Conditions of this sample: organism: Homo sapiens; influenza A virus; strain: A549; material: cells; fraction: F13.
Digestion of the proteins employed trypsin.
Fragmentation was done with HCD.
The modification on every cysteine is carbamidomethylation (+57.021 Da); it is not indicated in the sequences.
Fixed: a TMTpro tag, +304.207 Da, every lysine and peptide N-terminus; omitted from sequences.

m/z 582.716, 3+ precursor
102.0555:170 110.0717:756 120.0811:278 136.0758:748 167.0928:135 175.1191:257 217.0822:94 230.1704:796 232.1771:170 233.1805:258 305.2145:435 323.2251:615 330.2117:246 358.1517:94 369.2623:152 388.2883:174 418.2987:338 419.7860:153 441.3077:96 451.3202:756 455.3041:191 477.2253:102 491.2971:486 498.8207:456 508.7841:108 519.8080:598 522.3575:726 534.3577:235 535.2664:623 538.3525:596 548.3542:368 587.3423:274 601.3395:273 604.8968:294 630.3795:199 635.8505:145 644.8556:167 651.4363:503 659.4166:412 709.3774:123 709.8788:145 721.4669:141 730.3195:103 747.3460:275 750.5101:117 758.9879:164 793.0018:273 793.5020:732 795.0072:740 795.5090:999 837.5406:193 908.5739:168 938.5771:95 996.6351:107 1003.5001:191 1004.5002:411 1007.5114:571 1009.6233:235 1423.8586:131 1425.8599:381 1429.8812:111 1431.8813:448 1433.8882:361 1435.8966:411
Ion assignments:
451.3202: y1 +K
538.3525: y2 +S
651.4363: y3 +L
750.5101: y4 +V
837.5406: y5 +S
908.5739: y6 +A
1009.6233: y7 +T
369.2623: b1(2+) +K
419.7860: b2(2+) +T
455.3041: b3(2+) +A
996.6351: b4 +S
498.8207: b4(2+)
548.3542: b5(2+) +V
604.8968: b6(2+) +L
305.2145: intact tag
Peptide candidates:
#1 KTASVLSK: almost certain
Modifications: only the fixed ones
Calculated monoisotopic mass: 1745.1233 Da
Explained intensity: 22%
Measured neutral mass: 1745.126 Da
Residues the ladder does not order: none